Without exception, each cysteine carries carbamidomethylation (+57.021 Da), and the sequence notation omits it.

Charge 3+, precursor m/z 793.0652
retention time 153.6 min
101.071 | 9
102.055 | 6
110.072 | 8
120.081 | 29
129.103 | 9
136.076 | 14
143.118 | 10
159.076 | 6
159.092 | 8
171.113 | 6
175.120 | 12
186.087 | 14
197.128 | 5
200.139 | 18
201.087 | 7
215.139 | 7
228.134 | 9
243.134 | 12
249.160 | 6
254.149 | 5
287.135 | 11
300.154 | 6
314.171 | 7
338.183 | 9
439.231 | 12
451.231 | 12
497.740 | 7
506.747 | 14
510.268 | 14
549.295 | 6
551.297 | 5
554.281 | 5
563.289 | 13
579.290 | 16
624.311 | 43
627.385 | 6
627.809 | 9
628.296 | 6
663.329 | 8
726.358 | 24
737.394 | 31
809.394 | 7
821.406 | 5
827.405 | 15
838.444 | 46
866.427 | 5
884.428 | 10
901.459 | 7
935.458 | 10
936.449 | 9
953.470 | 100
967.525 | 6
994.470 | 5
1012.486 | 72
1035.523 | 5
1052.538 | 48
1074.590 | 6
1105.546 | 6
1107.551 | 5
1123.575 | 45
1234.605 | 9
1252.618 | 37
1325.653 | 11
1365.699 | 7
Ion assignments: 175.12 (y1 +R) | 338.18 (y2 +Y) | 439.23 (y3 +T) | 510.27 (y4 +A) | 624.31 (y5 +N) | 737.39 (y6 +L) | 838.44 (y7 +T) | 953.47 (y8 +D) | 1052.54 (y9 +V) | 1123.58 (y10 +A) | 1252.62 (y11 +E) | 1365.70 (y12 +I) | 579.29 (b6) | 726.36 (b7 +F) | 827.41 (b8 +T) | 884.43 (b9 +G) | 1012.49 (b10 +Q) | 506.75 (b10^2) | 563.29 (b11^2 +I) | 627.81 (b12^2 +E) | 1325.65 (b13 +A) | 663.33 (b13^2) | 935.46 (y8-18) | 936.45 (y8-17) | 1234.61 (y11-18) | 809.39 (b8-18) | 994.47 (b10-18) | 497.74 (b10-18^2) | 1107.55 (b11-18) | 554.28 (b11-18^2) | 129.10 (a2) | 551.30 (a6) | 143.12 (int GL-28) | 159.08 (int TG) | 171.11 (int GL) | 186.09 (int GQ) | 197.13 (int TL-18) | 200.14 (int LN-28) | 201.09 (int EA) | 215.14 (int TL) | 228.13 (int LN) | 243.13 (int IE) | 287.14 (int TGQ) | 300.15 (int EAV) | 314.17 (int IEA) | 101.07 (immonium Q) | 102.06 (immonium E) | 110.07 (immonium H) | 120.08 (immonium F) | 136.08 (immonium Y)
Candidate: GVHDGLFTGQIEAVDTLNATYR - confident, 99%
Monoisotopic mass: 2376.1710 Da; Precursor mass error: +1.2 ppm; Bonds covered: 16 of 21; Measured neutral mass: 2376.174 Da; Order not shown by the fragments: G1-L6

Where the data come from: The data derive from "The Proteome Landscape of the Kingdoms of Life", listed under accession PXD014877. Experimental condition: organism: Gallus gallus; fraction: high-pH fraction 7. Enzymatic digestion was performed using trypsin. The measurements used Q Exactive as the mass spectrometer and HCD for fragmentation.